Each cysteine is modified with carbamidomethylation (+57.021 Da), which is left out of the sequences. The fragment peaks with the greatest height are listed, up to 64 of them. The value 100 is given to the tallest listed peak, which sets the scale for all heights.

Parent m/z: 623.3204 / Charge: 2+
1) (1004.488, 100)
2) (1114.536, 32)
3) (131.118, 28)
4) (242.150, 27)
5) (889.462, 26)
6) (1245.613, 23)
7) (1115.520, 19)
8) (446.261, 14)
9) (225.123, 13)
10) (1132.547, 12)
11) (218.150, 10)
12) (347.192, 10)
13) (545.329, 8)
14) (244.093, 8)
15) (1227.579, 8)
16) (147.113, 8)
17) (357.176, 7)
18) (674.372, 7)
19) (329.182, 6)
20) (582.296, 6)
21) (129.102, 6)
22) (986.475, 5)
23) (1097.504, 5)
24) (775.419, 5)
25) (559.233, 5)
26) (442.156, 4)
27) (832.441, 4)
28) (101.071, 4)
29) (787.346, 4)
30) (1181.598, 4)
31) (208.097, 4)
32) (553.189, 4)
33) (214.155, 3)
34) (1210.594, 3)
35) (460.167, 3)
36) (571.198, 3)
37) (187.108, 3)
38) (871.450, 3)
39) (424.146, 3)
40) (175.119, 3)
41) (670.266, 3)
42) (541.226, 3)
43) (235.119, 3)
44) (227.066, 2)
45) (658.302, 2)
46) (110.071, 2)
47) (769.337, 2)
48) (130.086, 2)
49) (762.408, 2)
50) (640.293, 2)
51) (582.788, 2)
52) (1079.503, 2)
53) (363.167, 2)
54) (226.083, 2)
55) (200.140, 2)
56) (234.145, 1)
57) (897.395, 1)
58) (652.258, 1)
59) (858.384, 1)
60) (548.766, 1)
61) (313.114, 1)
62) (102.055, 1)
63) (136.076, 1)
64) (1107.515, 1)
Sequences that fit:
1. IQDGGTEVVEAK (confidence 99%)
Elemental formula: C52H88N14O21
Calculated mass: 1244.6248 Da
Error: +1.1 ppm
Share of listed intensity explained: 69%
Bond coverage: 11 of 11
Stretches of unproven order: none
Ions assigned:
1) (1004.488, 100) <y10+>
2) (1114.536, 32) <y11-H2O+>
3) (131.118, 28) <unassigned>
4) (242.150, 27) <b2+>
5) (889.462, 26) <y9+>
6) (1245.613, 23) <unassigned>
7) (1115.520, 19) <y11-NH3+>
8) (446.261, 14) <y4+>
9) (225.123, 13) <b2-NH3+>
10) (1132.547, 12) <y11+>
11) (218.150, 10) <y2+>
12) (347.192, 10) <y3+>
13) (545.329, 8) <y5+>
14) (244.093, 8) <internal QD>
15) (1227.579, 8) <unassigned>
16) (147.113, 8) <y1+>
17) (357.176, 7) <b3+>
18) (674.372, 7) <y6+>
19) (329.182, 6) <a3+>
20) (582.296, 6) <unassigned>
21) (129.102, 6) <y1-H2O+>
22) (986.475, 5) <y10-H2O+>
23) (1097.504, 5) <unassigned>
24) (775.419, 5) <y7+>
25) (559.233, 5) <unassigned>
26) (442.156, 4) <unassigned>
27) (832.441, 4) <y8+>
28) (101.071, 4) <imm Q>
29) (787.346, 4) <unassigned>
30) (1181.598, 4) <unassigned>
31) (208.097, 4) <unassigned>
32) (553.189, 4) <unassigned>
33) (214.155, 3) <a2+>
34) (1210.594, 3) <unassigned>
35) (460.167, 3) <unassigned>
36) (571.198, 3) <unassigned>
37) (187.108, 3) <unassigned>
38) (871.450, 3) <y9-H2O+>
39) (424.146, 3) <unassigned>
40) (175.119, 3) <unassigned>
41) (670.266, 3) <unassigned>
42) (541.226, 3) <unassigned>
43) (235.119, 3) <unassigned>
44) (227.066, 2) <unassigned>
45) (658.302, 2) <unassigned>
46) (110.071, 2) <unassigned>
47) (769.337, 2) <unassigned>
48) (130.086, 2) <y1-NH3+>
49) (762.408, 2) <unassigned>
50) (640.293, 2) <unassigned>
51) (582.788, 2) <unassigned>
52) (1079.503, 2) <unassigned>
53) (363.167, 2) <unassigned>
54) (226.083, 2) <unassigned>
55) (200.140, 2) <y2-H2O+>
56) (234.145, 1) <unassigned>
57) (897.395, 1) <unassigned>
58) (652.258, 1) <unassigned>
59) (858.384, 1) <unassigned>
60) (548.766, 1) <unassigned>
61) (313.114, 1) <unassigned>
62) (102.055, 1) <imm E>
63) (136.076, 1) <unassigned>
64) (1107.515, 1) <unassigned>

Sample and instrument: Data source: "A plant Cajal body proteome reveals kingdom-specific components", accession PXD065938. The specimen is from Nicotiana benthamiana. Formaldehyde-fixed leaves; FANS then FAPS of CoilinA-GFP particles, ultracentrifugation; or TurboID biotin labelling with streptavidin enrichment. SDS-PAGE in-gel digestion, C18 StageTips; nanoLC-MS/MS on Exploris 480 (top20 HCD) or Q Exactive HF (top7). Conditions of this sample: material: leaf nuclear fractions and isolated Cajal bodies; extract: fluorescence-activated sorted nuclei and particles, crosslink reversed; method: label-free, Orbitrap Exploris 480, top20 HCD; pooled peak list. The proteins were cleaved with trypsin. Multiply charged fragments may be listed at their singly charged m/z, since the data were charge-deconvoluted.